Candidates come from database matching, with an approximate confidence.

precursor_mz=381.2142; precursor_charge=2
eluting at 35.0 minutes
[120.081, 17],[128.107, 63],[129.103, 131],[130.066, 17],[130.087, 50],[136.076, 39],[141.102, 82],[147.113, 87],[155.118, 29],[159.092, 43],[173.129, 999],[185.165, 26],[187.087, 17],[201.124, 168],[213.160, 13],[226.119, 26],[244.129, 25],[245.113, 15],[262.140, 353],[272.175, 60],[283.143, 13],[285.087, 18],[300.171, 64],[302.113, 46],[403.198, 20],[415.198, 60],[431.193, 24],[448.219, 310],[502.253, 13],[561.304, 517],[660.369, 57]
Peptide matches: {"TVIWDK": "confident, 99%"}
Calculated mass: 760.4119 Da
Cleavages seen: 5 of 5
Observed mass: 760.414 Da
Residues whose order the peaks leave open: none
Labelled peaks:
y1-18	129.103
y1-17	130.087
y1	147.113
W immonium	159.092
a2	173.129
int(VI-28)	185.165
b2	201.124
int(VI)	213.160
y2-18	244.129
y2-17	245.113
y2	262.140
int(IW-28)	272.175
int(IW)	300.171
int(WD)	302.113
int(IWD)	415.198
y3-17	431.193
y3	448.219
y4	561.304
y5	660.369

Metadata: Taxonomy: Homo sapiens. Precursors were fragmented using HCD.